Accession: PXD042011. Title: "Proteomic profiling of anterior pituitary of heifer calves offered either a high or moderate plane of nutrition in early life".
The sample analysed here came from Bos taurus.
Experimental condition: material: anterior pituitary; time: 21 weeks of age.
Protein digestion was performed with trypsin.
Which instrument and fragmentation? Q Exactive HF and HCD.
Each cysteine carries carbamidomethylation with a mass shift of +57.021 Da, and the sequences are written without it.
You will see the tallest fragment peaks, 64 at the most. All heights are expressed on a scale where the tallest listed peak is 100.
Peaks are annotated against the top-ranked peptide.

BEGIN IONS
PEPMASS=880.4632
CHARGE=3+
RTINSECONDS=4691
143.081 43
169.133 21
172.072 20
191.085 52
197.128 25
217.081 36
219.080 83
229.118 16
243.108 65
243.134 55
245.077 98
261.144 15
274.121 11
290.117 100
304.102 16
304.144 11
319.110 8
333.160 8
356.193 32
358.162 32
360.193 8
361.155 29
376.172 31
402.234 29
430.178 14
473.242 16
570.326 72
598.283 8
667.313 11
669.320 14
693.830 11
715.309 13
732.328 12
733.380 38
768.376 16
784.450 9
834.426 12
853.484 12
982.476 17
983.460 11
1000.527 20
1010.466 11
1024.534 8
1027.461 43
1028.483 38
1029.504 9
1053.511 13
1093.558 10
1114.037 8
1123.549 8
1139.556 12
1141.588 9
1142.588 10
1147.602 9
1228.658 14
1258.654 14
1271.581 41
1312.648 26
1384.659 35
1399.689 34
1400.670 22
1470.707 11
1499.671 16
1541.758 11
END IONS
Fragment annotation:
598.283: y_5
669.320: y_6 +A
1228.658: y_11
1000.527: y_19++
1142.588: y_22++ +VNA
172.072: b_2 +NG
243.108: b_3 +A
356.193: b_4 +L
First choice: NGALVNAATLGAQETPLHLVASYNSK
Estimated probability: 0.90
Mods: none | Formula: C115H187N33O38 | Mass error: -1.4 ppm | Explained intensity: 12% | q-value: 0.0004 | Protein: Rabankyrin-5 (ANKFY1, A0A3Q1MD15) | Organism: Bos taurus | Residues whose order the peaks leave open: N1-G2, V5-A7, A8-T15, P16-V20, S22-K26
Apparently also in the isolation window: SMAASGNLGHTPFIDEL, 2+, precursor 880.42. Ions: b_2 219.080, y_2 261.144, b_3 290.117, b_4 361.155, y_3 376.172, y_6 733.380, y_7 834.426, b_11 1027.461, y_10 1141.588, b_13 1271.581, y_12 1312.648, b_14 1384.659, y_13 1399.689, y_15 1541.758